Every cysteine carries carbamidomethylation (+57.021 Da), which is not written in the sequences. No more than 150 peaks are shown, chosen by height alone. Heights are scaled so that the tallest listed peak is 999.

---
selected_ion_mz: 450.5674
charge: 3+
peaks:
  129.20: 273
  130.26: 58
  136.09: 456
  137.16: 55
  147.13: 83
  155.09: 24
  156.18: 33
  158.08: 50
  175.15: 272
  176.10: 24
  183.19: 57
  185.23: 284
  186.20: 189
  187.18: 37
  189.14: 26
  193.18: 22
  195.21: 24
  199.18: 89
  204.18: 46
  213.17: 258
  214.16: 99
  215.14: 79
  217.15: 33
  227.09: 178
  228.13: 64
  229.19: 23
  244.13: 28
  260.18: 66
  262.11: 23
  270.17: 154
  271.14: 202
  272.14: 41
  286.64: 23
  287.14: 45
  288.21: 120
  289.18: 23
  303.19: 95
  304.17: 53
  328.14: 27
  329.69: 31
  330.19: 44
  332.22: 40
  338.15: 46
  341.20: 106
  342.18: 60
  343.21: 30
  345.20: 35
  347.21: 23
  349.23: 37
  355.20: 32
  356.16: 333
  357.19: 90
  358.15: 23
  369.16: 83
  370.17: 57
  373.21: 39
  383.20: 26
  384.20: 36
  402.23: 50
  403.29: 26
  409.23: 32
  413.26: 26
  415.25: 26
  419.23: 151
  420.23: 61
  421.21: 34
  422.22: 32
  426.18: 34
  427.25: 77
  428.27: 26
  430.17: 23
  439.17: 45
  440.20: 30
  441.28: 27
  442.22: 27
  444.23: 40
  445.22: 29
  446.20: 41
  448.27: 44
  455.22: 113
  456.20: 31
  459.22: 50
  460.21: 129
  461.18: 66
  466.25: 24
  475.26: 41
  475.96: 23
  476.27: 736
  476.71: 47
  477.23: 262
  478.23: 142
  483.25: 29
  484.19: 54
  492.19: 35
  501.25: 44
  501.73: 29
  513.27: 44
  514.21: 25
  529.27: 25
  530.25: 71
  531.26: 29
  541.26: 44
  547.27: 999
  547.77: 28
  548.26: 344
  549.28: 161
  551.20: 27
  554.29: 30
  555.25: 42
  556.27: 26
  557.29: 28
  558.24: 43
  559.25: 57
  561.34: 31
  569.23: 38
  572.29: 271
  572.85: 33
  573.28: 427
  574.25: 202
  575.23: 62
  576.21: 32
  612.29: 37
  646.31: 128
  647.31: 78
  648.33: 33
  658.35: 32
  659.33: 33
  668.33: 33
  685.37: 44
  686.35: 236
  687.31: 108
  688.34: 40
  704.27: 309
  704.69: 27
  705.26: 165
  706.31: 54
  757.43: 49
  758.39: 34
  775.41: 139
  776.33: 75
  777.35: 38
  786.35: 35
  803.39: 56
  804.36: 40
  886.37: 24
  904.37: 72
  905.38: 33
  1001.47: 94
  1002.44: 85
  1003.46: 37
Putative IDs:
1. YGKPEEVAGMIR	0.99
Modified residues: none
Calculated monoisotopic mass: 1348.6809 Da
Bond coverage: 9 of 11
Species: Trichodesmium erythraeum
Measured neutral mass: 1348.680 Da
Peak assignments: 136.09 is Y immonium | 175.15 is y1 | 270.17 is y2-H2O | 271.14 is y2-NH3 | 288.21 is y2 | 349.23 is b3 | 419.23 is y3 | 446.20 is b4 | 476.27 is y4 | 547.27 is y5 | 646.31 is y6 | 686.35 is b6-H2O | 687.31 is b6-H2O 13C | 704.27 is b6 | 775.41 is y7 | 776.33 is y7 13C | 803.39 is b7 | 1001.47 is y9

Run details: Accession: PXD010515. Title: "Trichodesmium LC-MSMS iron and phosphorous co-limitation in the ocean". The sample comes from Trichodesmium erythraeum IMS101. Sample details: strain: IMS101. Proteins were cut into peptides with trypsin. Spectra from Orbitrap Fusion. Expect fragment mass errors of up to 0.5 m/z.